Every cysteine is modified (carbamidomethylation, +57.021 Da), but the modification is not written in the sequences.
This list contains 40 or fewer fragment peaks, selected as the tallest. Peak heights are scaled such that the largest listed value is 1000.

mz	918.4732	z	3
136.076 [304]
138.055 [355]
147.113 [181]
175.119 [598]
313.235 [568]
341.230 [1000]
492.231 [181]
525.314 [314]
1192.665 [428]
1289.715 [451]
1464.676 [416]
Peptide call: RAIPPNNSNAAENDPPTVELQGPVPR (prob. 60%)
Marked peaks: 175.119 = y1; 525.314 = y5; 1192.665 = y11; 1289.715 = y12; 341.230 = b3; 1464.676 = b14; 313.235 = a3

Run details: The sample derives from Equus caballus. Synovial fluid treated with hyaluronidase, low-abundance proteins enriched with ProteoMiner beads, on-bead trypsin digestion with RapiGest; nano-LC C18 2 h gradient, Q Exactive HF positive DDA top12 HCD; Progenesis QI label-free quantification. Sample conditions: material: synovial fluid; health: healthy; collection: post mortem, abattoir; extract: ProteoMiner low-abundance protein enrichment, on-bead tryptic digest. Proteins were subjected to digestion with trypsin.